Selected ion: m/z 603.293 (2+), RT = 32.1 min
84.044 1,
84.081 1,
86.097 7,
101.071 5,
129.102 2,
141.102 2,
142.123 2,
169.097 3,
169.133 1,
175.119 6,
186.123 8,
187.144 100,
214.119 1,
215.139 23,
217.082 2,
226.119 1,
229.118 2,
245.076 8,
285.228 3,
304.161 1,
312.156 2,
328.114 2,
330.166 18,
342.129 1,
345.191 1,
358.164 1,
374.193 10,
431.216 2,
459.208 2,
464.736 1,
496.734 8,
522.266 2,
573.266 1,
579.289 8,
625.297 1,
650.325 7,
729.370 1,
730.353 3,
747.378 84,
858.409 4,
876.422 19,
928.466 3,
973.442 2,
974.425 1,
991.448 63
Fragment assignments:
84.044 E-H2O immonium
86.097 L/I immonium
141.102 int. PA-CO
169.097 int. PA
175.119 y1
187.144 a2
215.139 b2
217.082 int. DE-CO
226.119 int. PAG
229.118 int. ID
245.076 int. DE
304.161 y2
312.156 b3-H2O
330.166 b3
342.129 int. DEP
374.193 y7^2
431.216 a4
459.208 b4
522.266 y4
573.266 int. PAGFAE
579.289 y5
650.325 y6
729.370 y7-H2O
730.353 y7-NH3
747.378 y7
858.409 y8-H2O
876.422 y8
973.442 y9-H2O
974.425 y9-NH3
991.448 y9
Assignment: TIDEPAGFAER 99%
Modifications: none
Chemical formula: C52H80N14O19
Monoisotopic mass: 1204.5724 Da
Bonds covered: 8 of 10
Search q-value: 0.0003
From protein: Histidine kinase/HSP90-like ATPase domain-containing protein (SMACR_04445, A0A8S8ZWW4)
Protein positions: 656-666
Taxon: Sordaria macrospora
Observed mass: 1204.571 Da
Peptide ends: one end was not made by the enzyme
Residues whose order the peaks leave open: T1-I2, F8-A9

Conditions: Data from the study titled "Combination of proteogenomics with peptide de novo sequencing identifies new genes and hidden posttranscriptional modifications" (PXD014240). Species: Sordaria macrospora. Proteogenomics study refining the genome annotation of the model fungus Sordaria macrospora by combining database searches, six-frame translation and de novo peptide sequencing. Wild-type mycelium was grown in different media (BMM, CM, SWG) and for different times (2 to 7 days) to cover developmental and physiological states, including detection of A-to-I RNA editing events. Peptides were generated by digestion with trypsin.